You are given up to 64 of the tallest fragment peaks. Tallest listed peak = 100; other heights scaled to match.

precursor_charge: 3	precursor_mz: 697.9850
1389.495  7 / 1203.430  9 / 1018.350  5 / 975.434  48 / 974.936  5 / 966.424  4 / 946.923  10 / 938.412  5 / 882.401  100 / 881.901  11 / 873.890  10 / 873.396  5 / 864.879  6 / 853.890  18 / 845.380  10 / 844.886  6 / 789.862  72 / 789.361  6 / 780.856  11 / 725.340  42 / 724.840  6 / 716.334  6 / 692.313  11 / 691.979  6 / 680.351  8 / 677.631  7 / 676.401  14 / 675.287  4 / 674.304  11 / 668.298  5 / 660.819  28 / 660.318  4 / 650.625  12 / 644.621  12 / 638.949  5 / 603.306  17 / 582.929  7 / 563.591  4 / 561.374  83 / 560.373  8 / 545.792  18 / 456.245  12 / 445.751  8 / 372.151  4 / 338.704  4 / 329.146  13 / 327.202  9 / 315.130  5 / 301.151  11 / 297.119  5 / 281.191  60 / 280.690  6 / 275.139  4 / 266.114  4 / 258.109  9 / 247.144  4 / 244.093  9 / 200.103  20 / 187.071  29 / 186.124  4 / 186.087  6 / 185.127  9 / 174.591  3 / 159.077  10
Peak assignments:
ion	m/z
y1 +R[+10.0083]	185.127
y4 +PR[+10.0083]L	561.374
y4 2+	281.191
y5 +D	676.401
y5 2+	338.704
y7 2+ +VD	445.751
y9 2+ +AE	545.792
y10 2+ +D	603.306
y11 2+ +D	660.819
y12 2+ +E	725.340
y13 2+ +E	789.862
y14 2+ +Q	853.890
y15 2+ +G	882.401
y16 2+ +E	946.923
y17 2+ +G	975.434
y17 3+	650.625
y18 3+ +A	674.304
b3 +AAG	200.103
b4 +E	329.146
y12-H2O 2+	716.334
y13-H2O 2+	780.856
y14-H2O 2+	844.886
y14-NH3 2+	845.380
y15-H2O 2+	873.396
y15-NH3 2+	873.890
y16-NH3 2+	938.412
y17-H2O 2+	966.424
a4	301.151
p-H2O 3+	691.979
p-NH3 3+	692.313
internal GE-CO	159.077
internal GQ	186.087
internal GE	187.071
internal GEG	244.093
internal QE	258.109
internal EGQ-H2O	297.119
internal EGQ	315.130
internal GEGQ	372.151
Call: AAGEGQEEDDAEVDDPR[+10.0083]LR[+10.0083] - 99%
PTMs: a heavy SILAC label on R17 and a heavy SILAC label on R19 | Molecular formula: C70[13C]12H130N18[15N]8O37 | Intensity explained: 82% | Backbone bonds with an ion: 14 of 18 | Protein match: Microfibrillar-associated protein 1 (Mfap1, Q9W062) | Measured neutral mass: 2090.933 Da

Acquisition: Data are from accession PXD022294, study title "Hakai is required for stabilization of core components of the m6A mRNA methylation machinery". Sample origin: Drosophila melanogaster. Experimental condition: strain: S2R+; material: cells; silac mix: Hakai knockdown (heavy) vs lacZ control knockdown (light), forward. Proteolysis was carried out with trypsin. Which instrument and fragmentation? Q Exactive Plus and HCD.